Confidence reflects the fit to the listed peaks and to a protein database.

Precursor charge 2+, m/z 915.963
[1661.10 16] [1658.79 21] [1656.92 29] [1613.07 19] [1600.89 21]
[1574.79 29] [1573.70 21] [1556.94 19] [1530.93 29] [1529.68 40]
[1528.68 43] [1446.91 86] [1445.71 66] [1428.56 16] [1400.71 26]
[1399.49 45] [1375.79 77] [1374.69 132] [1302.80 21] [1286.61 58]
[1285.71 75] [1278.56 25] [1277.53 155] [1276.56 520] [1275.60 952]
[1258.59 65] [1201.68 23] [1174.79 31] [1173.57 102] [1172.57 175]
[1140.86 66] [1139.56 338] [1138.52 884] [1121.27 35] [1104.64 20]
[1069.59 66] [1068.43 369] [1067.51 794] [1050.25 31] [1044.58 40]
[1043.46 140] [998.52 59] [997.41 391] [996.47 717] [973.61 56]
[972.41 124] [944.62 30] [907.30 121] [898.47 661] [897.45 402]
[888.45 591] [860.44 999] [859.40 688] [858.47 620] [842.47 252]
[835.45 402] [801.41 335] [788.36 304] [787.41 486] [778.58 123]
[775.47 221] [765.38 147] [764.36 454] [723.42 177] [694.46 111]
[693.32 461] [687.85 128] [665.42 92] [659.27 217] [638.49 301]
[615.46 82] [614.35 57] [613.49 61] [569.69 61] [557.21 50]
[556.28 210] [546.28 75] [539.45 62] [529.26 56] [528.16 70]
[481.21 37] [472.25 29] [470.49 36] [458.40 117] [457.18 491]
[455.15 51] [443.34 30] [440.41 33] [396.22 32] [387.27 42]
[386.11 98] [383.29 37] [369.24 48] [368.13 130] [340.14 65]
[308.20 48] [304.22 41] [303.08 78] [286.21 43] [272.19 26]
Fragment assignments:
303.08	y3 +AGR
546.28	y5 +NE
659.27	y6 +I
859.40	y8 +AE
996.47	y9 +H
1067.51	y10 +A
1138.52	y11 +A
1275.60	y12 +H
638.49	y12(2+)
1374.69	y13 +V
687.85	y13(2+)
1445.71	y14 +A
723.42	y14(2+)
1573.70	y15 +Q
787.41	y15(2+)
386.11	b3 +[Carbamidomethyl]-ISQ
457.18	b4 +A
556.28	b5 +V
693.32	b6 +H
764.36	b7 +A
835.45	b8 +A
972.41	b9 +H
1043.46	b10 +A
1172.57	b11 +E
1285.71	b12 +I
1528.68	b14 +NE
1656.92	b16 +AG
286.21	y3-NH3
1258.59	y12-NH3
778.58	y15-H2O(2+)
368.13	b3-H2O
665.42	a6
557.21	b5+i
694.46	b6+i
765.38	b7+i
973.61	b9+i
997.41	y9+i
1044.58	b10+i
1068.43	y10+i
1139.56	y11+i
1173.57	b11+i
1276.56	y12+i
1286.61	b12+i
1375.79	y13+i
1529.68	b14+i
Proposed peptide: [Carbamidomethyl]-ISQAVHAAHAEINEAGR
Confidence in the match: fairly confident
Chemical formula: C76H123N27O26 | Theoretical neutral mass: 1829.9133 Da | Share of listed intensity explained: 63% | Cleavages seen: 13 of 16

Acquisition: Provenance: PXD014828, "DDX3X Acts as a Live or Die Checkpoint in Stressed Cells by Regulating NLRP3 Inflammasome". The biological material was derived from Mus musculus. Recorded for this sample: material: bone marrow-derived macrophages; extract: antibody immunoprecipitate, in-gel trypsin/LysC digest. The peptides come from proteins digested with trypsin. Spectra from Q Exactive. MS2 resolution: low (0.5 m/z tolerance).